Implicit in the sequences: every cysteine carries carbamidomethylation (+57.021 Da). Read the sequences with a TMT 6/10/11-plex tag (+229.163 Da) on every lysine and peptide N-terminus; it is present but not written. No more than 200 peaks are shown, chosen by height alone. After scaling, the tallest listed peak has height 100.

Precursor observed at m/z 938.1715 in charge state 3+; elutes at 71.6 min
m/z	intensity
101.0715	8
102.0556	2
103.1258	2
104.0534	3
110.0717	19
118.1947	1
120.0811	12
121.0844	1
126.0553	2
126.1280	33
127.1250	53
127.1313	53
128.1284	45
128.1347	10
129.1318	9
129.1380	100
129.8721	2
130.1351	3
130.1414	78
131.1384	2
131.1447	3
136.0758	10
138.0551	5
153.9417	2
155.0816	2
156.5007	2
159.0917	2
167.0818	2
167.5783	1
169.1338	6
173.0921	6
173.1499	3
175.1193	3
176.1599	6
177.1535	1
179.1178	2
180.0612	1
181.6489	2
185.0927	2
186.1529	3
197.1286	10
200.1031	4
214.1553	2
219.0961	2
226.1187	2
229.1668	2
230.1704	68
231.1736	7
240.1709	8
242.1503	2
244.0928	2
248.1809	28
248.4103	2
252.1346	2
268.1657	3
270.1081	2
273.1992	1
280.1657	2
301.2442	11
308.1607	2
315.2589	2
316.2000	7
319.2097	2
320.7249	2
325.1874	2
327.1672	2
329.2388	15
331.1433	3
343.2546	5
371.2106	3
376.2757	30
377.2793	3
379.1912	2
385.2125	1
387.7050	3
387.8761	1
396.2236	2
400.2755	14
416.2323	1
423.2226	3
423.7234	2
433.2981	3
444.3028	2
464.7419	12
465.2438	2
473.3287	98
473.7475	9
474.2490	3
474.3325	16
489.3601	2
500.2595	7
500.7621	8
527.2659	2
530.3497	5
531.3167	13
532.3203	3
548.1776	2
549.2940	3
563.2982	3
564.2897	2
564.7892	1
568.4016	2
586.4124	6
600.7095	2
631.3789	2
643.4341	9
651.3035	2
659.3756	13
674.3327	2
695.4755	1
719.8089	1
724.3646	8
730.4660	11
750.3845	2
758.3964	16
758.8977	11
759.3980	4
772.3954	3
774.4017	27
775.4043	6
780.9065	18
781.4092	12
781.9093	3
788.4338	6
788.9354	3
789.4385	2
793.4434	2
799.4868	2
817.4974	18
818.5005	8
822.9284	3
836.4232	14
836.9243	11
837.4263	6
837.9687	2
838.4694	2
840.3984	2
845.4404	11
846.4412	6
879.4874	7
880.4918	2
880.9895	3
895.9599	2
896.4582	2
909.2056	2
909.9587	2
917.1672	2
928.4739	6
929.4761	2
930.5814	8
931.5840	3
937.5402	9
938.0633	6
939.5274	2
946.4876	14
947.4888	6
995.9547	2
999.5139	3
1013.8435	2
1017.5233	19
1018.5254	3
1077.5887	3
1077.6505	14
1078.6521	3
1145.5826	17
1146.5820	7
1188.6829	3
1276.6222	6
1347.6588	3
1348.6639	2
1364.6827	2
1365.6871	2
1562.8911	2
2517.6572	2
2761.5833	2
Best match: VAMQDATAQMAM(ox)LQFISSGLPK 90%
Mods: oxidation on M12
Formula: C117[13C]8H208N28[15N]2O36S3
Theoretical neutral mass: 2811.4739 Da
Intensity explained: 68%
Bonds covered: 19 of 21
Organism: Mus musculus
Observed mass: 2811.493 Da
Order not shown by the fragments: M12-Q14
Fragment annotation:
- y1 +K, 376.2757
- y2 +P, 473.3287
- y3 +L, 586.4124
- y4 +G, 643.4341
- y5 +S, 730.4660
- y6 +S, 817.4974
- y7 +I, 930.5814
- y8 +F, 1077.6505
- b1 +V, 329.2388
- b2 +A, 400.2755
- b3 +M, 531.3167
- b4 +Q, 659.3756
- b5 +D, 774.4017
- b6 +A, 845.4404
- b7 +T, 946.4876
- b8 +A, 1017.5233
- b9 +Q, 1145.5826
- b10 +M, 1276.6222
- b11 +A, 1347.6588
- y3-18, 568.4016
- y6-18, 799.4868
- y9-17, 1188.6829
- b7-18, 928.4739
- b8-18, 999.5139
- a1, 301.2442
- a4, 631.3789
- internal AT-18, 155.0816
- internal AT, 173.0921
- internal AQ, 200.1031
- internal LQ-28, 214.1553
- internal LQ, 242.1503
- internal QD, 244.0928
- internal GLP, 268.1657
- internal AMQ, 331.1433
- imm(Q), 101.0715
- imm(M), 104.0534
- imm(F), 120.0811
- intact tag, 230.1704
- reporter ion, 126.1280
- reporter ion, 127.1250
- reporter ion, 127.1313
- reporter ion, 128.1284
- reporter ion, 128.1347
- reporter ion, 129.1318
- reporter ion, 129.1380
- reporter ion, 130.1351
- reporter ion, 130.1414
- reporter ion, 131.1384
- reporter ion, 131.1447
- imm(F) 13C, 121.0844
- intact tag 13C, 231.1736
- y1 13C, 377.2793
- y2 13C, 474.3325
- b3 13C, 532.3203
- b5 13C, 775.4043
- y6 13C, 818.5005
- b6 13C, 846.4412
- b7-18 13C, 929.4761
- y7 13C, 931.5840
- b7 13C, 947.4888
- b8 13C, 1018.5254
- y8 13C, 1078.6521
- b9 13C, 1146.5820
- b11 13C, 1348.6639

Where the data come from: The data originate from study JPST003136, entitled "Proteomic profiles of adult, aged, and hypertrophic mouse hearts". Sample: Mus musculus. Sample conditions: strain: C57BL/6J; material: heart left ventricle. Protein digestion was performed with trypsin. Fragmentation was carried out by HCD, with Q Exactive as the instrument.